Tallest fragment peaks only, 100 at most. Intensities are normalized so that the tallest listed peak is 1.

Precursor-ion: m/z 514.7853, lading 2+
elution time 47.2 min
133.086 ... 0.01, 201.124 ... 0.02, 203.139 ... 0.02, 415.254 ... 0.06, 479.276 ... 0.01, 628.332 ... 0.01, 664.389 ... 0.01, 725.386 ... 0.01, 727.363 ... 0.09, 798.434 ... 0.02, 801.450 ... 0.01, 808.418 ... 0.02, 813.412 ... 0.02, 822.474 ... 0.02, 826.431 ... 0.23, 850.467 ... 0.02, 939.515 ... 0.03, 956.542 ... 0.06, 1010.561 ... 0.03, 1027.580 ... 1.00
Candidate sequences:
1. TPKEVGDVIA 90%
Molecular formula: C45H77N11O16 | Share of listed intensity explained: 24% | Taxon: Homo sapiens | Precursor neutral mass: 1027.556 Da
Ions assigned: 203.14: y(2), 727.36: b(7), 798.43: a(8), 808.42: b(8)-H2O, 826.43: b(8), 939.52: b(9)

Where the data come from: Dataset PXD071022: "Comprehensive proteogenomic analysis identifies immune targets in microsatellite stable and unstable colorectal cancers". The sample derives from Homo sapiens. Conditions of this sample: material: primary tumor tissue (colon); clinical group: colorectal adenocarcinoma; extract: HLA class I peptides (W6/32 immunoprecipitation). The samples were not digested with a protease. Acquired on Orbitrap Ascend.